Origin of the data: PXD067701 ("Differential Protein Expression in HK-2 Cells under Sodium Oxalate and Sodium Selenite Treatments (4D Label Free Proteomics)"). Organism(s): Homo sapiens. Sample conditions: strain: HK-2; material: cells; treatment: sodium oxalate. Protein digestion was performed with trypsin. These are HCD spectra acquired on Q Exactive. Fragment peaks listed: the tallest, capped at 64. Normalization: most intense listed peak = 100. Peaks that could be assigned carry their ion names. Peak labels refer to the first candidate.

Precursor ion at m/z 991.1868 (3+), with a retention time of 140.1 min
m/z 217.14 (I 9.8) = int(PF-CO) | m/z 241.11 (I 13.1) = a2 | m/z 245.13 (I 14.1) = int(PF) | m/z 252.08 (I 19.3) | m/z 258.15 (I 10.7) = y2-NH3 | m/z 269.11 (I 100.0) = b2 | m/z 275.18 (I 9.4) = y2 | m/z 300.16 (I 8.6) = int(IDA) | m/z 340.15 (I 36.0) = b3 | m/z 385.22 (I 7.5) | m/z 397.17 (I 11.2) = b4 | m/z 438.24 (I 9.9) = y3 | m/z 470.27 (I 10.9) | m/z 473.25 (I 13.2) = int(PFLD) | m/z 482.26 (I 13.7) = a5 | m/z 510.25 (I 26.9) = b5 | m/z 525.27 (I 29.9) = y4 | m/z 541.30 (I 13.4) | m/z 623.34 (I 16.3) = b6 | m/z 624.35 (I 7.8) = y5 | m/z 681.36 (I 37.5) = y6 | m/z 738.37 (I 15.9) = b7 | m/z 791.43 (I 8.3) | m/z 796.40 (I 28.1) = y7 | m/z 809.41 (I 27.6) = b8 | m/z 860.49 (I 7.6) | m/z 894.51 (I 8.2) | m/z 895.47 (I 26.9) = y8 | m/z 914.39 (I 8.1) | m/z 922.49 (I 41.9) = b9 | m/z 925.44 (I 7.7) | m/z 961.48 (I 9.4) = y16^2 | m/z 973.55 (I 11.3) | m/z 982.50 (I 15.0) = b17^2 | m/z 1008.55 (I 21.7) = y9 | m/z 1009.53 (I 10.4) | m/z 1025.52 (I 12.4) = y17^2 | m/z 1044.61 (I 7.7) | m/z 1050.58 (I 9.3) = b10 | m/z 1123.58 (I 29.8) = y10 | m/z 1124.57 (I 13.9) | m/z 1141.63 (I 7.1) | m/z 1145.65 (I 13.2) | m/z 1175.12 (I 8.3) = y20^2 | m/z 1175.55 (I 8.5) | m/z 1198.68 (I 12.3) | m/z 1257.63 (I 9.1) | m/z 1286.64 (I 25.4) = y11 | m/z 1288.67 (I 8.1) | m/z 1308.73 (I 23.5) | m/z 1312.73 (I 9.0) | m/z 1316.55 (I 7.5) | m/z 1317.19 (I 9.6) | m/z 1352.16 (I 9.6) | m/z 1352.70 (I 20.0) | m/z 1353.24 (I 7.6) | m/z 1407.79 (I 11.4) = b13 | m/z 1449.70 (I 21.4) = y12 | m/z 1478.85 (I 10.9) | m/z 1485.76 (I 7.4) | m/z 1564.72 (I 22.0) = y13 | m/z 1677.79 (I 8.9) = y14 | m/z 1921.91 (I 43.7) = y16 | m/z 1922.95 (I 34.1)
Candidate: MHAGLIDAIKPFLDYYDLVDGVSYQK - 99%
Modifications: none
Theoretical neutral mass: 2970.4837 Da
Bonds covered: 22 of 25
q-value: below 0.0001
Source protein: Torsin-1A (TOR1A, O14656)
Taxon: Homo sapiens
Precursor neutral mass: 2970.539 Da